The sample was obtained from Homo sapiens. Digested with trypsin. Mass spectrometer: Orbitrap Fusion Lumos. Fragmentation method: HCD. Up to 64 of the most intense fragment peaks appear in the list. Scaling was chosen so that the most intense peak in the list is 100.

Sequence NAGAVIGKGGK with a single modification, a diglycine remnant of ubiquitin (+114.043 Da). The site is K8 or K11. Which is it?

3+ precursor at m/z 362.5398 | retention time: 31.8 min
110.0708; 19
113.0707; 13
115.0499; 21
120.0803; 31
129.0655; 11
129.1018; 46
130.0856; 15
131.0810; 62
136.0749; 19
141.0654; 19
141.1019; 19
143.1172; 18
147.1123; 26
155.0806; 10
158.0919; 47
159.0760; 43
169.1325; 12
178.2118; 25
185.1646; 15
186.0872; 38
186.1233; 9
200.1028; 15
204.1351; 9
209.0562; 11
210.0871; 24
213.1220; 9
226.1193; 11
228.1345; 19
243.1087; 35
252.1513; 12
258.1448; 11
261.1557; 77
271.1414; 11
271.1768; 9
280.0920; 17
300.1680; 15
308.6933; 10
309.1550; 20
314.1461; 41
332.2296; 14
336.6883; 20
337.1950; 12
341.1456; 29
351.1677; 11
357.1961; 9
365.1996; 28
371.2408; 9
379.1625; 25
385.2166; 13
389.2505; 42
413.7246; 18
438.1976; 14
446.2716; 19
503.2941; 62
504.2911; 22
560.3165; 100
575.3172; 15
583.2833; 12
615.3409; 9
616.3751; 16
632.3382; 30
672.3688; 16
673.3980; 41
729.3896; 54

Checked against y1+ at 147.1123 and y2+ at 204.1351: K8 fits, no fit for K11. Result: site K8, NAGAVIGK[+114.0429]GGK.

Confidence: 99%
Peak identities:
  560.3165 y5+
  261.1557 y3+
  131.0810 y3++
  503.2941 y4+
  158.0919 a2+
  129.1018 y1-H2O+
  673.3980 y6+
  314.1461 b4+
  186.0872 b2+
  243.1087 b3+
  147.1123 y1+
  228.1345 GAV internal
  200.1028 AGA internal
  130.0856 y1-NH3+
  252.1513 y4++
  204.1351 y2+
  186.1233 y2-H2O+